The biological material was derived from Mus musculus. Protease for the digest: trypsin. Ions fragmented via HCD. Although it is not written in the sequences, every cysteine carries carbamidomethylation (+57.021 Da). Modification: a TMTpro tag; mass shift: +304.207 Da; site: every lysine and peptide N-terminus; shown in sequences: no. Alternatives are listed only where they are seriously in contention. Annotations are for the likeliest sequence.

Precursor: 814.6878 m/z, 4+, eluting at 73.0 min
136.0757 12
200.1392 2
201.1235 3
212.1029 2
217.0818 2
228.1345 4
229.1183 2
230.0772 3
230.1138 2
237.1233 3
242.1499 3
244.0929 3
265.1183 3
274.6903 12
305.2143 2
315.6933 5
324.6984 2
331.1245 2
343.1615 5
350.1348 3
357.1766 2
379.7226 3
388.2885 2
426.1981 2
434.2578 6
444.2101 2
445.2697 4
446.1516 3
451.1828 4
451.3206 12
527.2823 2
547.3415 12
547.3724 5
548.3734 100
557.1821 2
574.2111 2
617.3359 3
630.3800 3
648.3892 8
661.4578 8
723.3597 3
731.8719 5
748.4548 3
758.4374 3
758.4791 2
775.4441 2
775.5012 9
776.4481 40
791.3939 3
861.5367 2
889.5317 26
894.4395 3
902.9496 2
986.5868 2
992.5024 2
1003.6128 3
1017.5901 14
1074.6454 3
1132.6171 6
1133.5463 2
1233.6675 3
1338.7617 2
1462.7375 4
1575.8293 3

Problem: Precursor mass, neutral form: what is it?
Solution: Evaluating 4 × (m/z − 1.00728) gives 3254.722 Da.

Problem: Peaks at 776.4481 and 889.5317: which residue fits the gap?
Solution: The peaks are 113.0836 apart, matching leucine or isoleucine (L/I) with residue mass 113.0841.

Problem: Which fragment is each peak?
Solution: 136.0757: imm. Y, 200.1392: internal IN-CO, 201.1235: internal DI-CO, 212.1029: internal TQ-H2O, 217.0818: internal DT, 228.1345: internal IN, 229.1183: internal DI, 230.0772: internal ND, 230.1138: internal TQ, 237.1233: internal TY-CO, 242.1499: internal QI, 244.0929: internal QD, 265.1183: internal TY, 274.6903: y2++, 305.2143: tag ion, 331.1245: internal DTN, 343.1615: internal NDI, 350.1348: internal YAD, 357.1766: internal IQD, 434.2578: b1+, 444.2101: internal TNDI, 446.1516: internal DTND, 451.1828: internal TYAD, 451.3206: y1+, 547.3415: b2+, 548.3734: y2+, 630.3800: b3-H2O+, 648.3892: b3+, 661.4578: y3+, 748.4548: a4+, 758.4374: b4-H2O+, 758.4791: y4-NH3+, 775.5012: y4+, 776.4481: b4+, 861.5367: a5+, 889.5317: b5+, 986.5868: y6-NH3+, 1003.6128: y6+, 1017.5901: b6+, 1074.6454: y7+, 1132.6171: b7+, 1233.6675: b8+, 1338.7617: y9+, 1462.7375: b10+, 1575.8293: b11+

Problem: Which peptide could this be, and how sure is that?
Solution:
1. EITQIQDTNDINDITYADLNLPK (prob. 99%)

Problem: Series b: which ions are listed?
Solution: b1, b2, b3, b4, b5, b6, b7, b8, b10 and b11.

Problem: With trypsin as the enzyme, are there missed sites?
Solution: Count: 0.

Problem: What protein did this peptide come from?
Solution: Tyrosine-protein phosphatase non-receptor type substrate 1 (Ptpns1, Q2M4I8), residues 421 to 443; the same sequence is also encoded elsewhere (other genes: 1).

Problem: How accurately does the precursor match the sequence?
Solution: Calculated m/z: 814.6865; error: +1.6 ppm.